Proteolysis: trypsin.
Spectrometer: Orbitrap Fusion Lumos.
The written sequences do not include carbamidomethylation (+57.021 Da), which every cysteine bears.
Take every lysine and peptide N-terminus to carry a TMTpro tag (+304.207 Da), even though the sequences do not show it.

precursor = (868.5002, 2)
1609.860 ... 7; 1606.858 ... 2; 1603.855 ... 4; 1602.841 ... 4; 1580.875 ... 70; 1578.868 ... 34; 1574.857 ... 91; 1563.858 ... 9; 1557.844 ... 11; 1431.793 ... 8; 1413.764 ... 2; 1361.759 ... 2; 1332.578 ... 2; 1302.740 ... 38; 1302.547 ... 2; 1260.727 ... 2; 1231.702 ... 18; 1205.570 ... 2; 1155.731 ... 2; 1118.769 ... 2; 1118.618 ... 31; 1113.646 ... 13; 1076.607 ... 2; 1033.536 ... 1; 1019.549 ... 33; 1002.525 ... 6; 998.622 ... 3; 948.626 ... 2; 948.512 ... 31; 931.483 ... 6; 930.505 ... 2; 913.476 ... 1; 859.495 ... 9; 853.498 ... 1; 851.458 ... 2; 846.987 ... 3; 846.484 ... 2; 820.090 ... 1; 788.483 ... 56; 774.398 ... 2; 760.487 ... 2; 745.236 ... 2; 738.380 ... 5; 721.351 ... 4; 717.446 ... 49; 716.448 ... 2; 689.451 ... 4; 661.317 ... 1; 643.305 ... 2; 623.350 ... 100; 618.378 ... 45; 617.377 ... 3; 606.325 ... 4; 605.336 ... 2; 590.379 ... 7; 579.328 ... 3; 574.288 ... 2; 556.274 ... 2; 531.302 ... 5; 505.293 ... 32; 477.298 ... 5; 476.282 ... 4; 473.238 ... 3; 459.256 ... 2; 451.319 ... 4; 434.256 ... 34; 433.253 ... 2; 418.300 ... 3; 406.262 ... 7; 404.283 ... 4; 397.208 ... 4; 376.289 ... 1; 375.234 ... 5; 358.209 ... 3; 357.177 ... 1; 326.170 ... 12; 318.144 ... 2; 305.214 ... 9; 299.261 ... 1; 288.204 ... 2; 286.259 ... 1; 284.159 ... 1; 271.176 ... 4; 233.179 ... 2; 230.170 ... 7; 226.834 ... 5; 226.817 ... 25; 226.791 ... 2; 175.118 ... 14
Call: EALVAPLDFTSLR, 99%
Modified residues: only the fixed ones | Theoretical neutral mass: 1734.9841 Da | Precursor mass error: +1.0 ppm | Bond coverage: 12 of 12 | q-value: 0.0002 | Observed mass: 1734.986 Da | Order not fixed by the main ion series: none
Fragment matches: y1 175.118, y2-NH3 271.176, y2 288.204, intact tag 305.214, internal PLD 326.170, y3-NH3 358.209, y3 375.234, internal APLD 397.208, a1 406.262, b1 434.256, y4-NH3 459.256, internal PLDF 473.238, y4 476.282, a2 477.298, b2 505.293, internal PLDFT 574.288, a3 590.379, y5-H2O 605.336, y5-NH3 606.325, b3 618.378, y5 623.350, internal PLDFTS 661.317, a4 689.451, b4 717.446, y6-NH3 721.351, y6 738.380, a5 760.487, b5 788.483, y7 851.458, p-H2O^2 859.495, y8-H2O 930.505, y8-NH3 931.483, y8 948.512, b7 998.622, y9-NH3 1002.525, y9 1019.549, b8 1113.646, y10 1118.618, y11 1231.702, y12 1302.740, b10 1361.759